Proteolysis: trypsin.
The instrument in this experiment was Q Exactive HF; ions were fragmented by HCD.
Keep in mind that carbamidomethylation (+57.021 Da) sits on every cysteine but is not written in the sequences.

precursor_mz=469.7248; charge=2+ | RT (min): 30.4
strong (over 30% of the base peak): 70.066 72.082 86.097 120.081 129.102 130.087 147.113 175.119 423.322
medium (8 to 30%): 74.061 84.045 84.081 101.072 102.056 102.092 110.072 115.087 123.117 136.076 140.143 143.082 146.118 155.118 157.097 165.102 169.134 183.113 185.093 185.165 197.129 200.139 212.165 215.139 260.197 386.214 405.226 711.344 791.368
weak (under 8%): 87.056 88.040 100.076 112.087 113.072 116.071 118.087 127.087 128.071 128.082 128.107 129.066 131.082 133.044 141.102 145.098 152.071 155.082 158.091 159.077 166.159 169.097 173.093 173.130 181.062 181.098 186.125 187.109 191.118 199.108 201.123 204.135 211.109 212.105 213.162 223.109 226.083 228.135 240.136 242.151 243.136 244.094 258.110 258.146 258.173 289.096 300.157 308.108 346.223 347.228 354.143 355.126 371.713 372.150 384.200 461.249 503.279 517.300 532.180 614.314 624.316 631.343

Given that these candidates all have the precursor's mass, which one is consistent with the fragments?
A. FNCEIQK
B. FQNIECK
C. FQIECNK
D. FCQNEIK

D fits best.

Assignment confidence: high
Marked peaks: 84.045: immonium E-18; 84.081: immonium K-17; 86.097: immonium L/I; 87.056: immonium N; 101.072: immonium Q; 102.056: immonium E; 120.081: immonium F; 129.102: y1-18; 130.087: y1-17; 133.044: immonium C(cam); 147.113: y1; 243.136: y4-18^2; 260.197: y2; 308.108: b2; 354.143: QNE-18 internal; 372.150: QNE internal; 503.279: y4; 532.180: CQNE internal; 614.314: y5-17; 631.343: y5; 791.368: y6